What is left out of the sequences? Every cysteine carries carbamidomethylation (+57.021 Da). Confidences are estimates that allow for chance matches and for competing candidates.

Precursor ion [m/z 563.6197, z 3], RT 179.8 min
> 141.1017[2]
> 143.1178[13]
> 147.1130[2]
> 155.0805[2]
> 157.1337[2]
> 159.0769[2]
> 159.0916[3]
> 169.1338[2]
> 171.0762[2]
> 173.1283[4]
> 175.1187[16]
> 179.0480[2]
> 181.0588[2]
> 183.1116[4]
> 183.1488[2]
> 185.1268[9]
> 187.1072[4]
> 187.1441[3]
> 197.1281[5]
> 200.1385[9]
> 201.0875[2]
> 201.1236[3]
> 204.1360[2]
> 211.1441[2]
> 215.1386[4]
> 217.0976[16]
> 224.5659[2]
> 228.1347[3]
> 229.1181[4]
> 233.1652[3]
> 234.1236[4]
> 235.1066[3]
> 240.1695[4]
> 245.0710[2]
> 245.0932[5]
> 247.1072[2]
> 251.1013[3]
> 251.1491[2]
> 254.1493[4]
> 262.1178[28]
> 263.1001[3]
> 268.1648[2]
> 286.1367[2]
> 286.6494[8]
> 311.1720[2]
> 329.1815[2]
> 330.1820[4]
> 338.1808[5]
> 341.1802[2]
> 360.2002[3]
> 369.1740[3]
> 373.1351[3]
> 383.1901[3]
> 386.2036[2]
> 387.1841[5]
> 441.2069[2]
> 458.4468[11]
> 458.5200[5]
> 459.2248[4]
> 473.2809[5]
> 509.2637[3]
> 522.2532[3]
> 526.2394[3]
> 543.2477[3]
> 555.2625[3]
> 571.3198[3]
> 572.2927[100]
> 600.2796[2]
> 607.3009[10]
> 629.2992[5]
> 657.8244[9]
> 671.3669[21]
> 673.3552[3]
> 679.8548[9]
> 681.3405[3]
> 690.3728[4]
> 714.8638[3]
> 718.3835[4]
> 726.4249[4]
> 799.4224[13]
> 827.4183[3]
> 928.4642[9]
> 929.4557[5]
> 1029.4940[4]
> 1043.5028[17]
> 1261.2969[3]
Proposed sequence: FNLTGLN[Deamidated]EQVPHYR (secure)
Elemental formula: C76H113N21O23; Calculated monoisotopic mass: 1687.8318 Da; Bonds covered: 10 of 13; Source protein: Casein kinase II subunit beta (CSNK2B, P67870); Position in protein: 34-47; Measured neutral mass: 1687.837 Da
Annotation:
- 175.1187: y1
- 338.1808: y2
- 572.2927: y4
- 286.6494: y4^2+
- 671.3669: y5
- 799.4224: y6
- 928.4642: y7
- 1043.5028: y8
- 522.2532: y8^2+
- 607.3009: y10^2+
- 657.8244: y11^2+
- 262.1178: b2
- 555.2625: y4-NH3
- 245.0932: b2-NH3
- 459.2248: b4-NH3
- 234.1236: a2
- 159.0769: TG internal
- 169.1338: VP-CO internal
- 187.1441: LT-CO internal
- 197.1281: VP internal
- 200.1385: NL-CO internal
- 201.1236: LN[Deamidated]-CO internal
- 215.1386: LT internal
- 228.1347: NL internal
- 229.1181: LN[Deamidated] internal
- 286.1367: GLN[Deamidated] internal
- 311.1720: NLT-H2O internal
- 329.1815: NLT internal
- 373.1351: N[Deamidated]EQ internal
- 386.2036: NLTG internal
- 387.1841: TGLN[Deamidated] internal

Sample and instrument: Species sampled: Homo sapiens. Recorded for this sample: strain: U2OS; material: whole cell lysate; method: SILAC (light vs heavy arginine), Q Exactive Top10 DDA. Enzyme: trypsin. Fragmentation by HCD.